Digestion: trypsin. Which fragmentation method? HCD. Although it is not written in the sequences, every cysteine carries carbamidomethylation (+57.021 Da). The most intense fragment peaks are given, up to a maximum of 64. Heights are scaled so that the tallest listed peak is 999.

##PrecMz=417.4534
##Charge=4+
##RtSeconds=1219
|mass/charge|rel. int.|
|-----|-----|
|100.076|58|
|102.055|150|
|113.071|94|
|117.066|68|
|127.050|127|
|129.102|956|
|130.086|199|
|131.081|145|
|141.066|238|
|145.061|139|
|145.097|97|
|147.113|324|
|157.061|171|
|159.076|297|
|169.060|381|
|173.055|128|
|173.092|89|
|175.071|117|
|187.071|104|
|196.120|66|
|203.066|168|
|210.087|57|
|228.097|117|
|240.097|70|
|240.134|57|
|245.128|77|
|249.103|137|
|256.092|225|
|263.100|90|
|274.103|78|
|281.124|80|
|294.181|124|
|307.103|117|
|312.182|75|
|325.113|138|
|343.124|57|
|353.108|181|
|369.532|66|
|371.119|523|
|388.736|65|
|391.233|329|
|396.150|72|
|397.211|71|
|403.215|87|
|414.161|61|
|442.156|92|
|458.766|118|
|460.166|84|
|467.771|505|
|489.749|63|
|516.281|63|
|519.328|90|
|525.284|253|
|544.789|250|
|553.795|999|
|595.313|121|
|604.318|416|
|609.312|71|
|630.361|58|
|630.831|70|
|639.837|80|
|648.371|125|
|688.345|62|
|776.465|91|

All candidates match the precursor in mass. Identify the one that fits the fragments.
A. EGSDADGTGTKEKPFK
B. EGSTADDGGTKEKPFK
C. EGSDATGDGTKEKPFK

C, namely EGSDATGDGTKEKPFK.

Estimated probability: 99%
Explained peaks:
* 102.055 = a1+
* 117.066 = int(GS-CO)
* 127.050 = int(GS-H2O)
* 129.102 = y1-H2O+
* 130.086 = y1-NH3+
* 145.061 = int(GS)
* 145.097 = int(AT-CO)
* 147.113 = y1+
* 159.076 = a2+
* 169.060 = b2-H2O+
* 173.055 = int(GD)
* 173.092 = int(AT)
* 175.071 = int(SD-CO)
* 187.071 = b2+
* 196.120 = y3++
* 203.066 = int(SD)
* 245.128 = int(PF)
* 256.092 = b3-H2O+
* 274.103 = b3+
* 294.181 = y2+
* 312.182 = y8+++
* 369.532 = y10+++
* 371.119 = b4-H2O+
* 388.736 = y6++
* 391.233 = y3+
* 403.215 = y11+++
* 442.156 = b5-H2O+
* 458.766 = y8-H2O++
* 460.166 = b5+
* 467.771 = y8++
* 516.281 = y9-H2O++
* 519.328 = y4+
* 525.284 = y9++
* 544.789 = y10-H2O++
* 553.795 = y10++
* 595.313 = y11-H2O++
* 604.318 = y11++
* 630.361 = y5-H2O+
* 630.831 = y12-H2O++
* 639.837 = y12++
* 648.371 = y5+
* 688.345 = y13-H2O++
* 776.465 = y6+